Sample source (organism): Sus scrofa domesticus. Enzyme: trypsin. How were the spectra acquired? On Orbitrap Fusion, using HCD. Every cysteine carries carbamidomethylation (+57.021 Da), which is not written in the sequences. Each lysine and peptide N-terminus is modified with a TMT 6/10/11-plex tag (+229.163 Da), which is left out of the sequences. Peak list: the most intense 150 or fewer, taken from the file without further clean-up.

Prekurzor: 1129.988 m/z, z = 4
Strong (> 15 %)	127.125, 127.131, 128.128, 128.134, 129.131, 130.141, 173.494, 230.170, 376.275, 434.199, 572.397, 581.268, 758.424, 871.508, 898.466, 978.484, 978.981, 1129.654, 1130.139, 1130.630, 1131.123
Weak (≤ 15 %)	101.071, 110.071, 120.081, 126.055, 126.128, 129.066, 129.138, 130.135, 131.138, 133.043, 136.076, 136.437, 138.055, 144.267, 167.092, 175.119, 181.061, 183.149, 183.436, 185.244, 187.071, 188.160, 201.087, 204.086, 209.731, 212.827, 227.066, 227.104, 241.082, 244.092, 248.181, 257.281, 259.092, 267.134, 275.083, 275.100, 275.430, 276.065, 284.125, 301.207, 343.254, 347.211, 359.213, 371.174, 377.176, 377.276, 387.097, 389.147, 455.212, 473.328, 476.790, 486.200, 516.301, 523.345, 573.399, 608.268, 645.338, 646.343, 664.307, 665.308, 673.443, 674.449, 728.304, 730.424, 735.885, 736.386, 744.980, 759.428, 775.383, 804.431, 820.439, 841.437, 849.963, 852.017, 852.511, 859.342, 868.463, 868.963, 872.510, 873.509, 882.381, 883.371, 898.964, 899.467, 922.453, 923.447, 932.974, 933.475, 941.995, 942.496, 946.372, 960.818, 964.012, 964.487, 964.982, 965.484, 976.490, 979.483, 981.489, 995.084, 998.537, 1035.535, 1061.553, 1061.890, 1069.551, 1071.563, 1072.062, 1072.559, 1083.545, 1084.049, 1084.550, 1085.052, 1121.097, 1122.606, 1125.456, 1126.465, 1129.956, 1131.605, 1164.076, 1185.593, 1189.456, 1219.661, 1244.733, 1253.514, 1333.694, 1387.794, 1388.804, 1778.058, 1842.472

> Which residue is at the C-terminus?
Arginine [R].

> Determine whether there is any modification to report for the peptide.
Yes, the peptide is modified: oxidation on M32.

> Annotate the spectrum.
175.119 is y1, 377.176 is y3, 434.199 is y4, 581.268 is y5, 728.304 is y6, 859.342 is y7, 946.372 is y8, 1189.456 is y10, 359.213 is b1, 775.383 is b5, 922.453 is b6, 1035.535 is b7, 1219.661 is b9, 1333.694 is b10, 735.885 is b11(2+), 898.466 is b14(2+), 978.484 is b15(2+), 1083.545 is b17(2+), 664.307 is y6-64, 882.381 is y8-64, 1125.456 is y10-64, 1253.514 is y11-64, 244.092 is internal GGE, 371.174 is internal CPI, 389.147 is internal LDC, 486.200 is internal PLDC, 101.071 is imm Q, 110.071 is imm H, 120.081 is imm F, 133.043 is imm C(cam), 230.170 is whole tag, 126.128 is reporter, 127.125 is reporter, 127.131 is reporter, 128.128 is reporter, 128.134 is reporter, 129.131 is reporter, 129.138 is reporter, 130.135 is reporter, 130.141 is reporter, 131.138 is reporter, 665.308 is y6-64 M+1, 736.386 is b11(2+) M+1, 898.964 is b14(2+) M+1, 899.467 is b14(2+) M+2, 978.981 is b15(2+) M+1, 979.483 is b15(2+) M+2, 1084.049 is b17(2+) M+1, 1084.550 is b17(2+) M+2, 1085.052 is b17(2+) M+3, 1126.465 is y10-64 M+1

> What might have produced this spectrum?
EGVMEFLLANHPLDCPICDQGGECDLQDQSMM(+15.99)FGSDR
Assignment confidence: 90%
Runners-up: EGVMEFLLANHPLDCPICDQGGECDLQDQSM(+15.99)MFGSDR [5%]
Too few site-determining ions to place the modification firmly.

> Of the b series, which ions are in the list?
b1, b5, b6, b7, b9, b10, b11, b14, b15 and b17.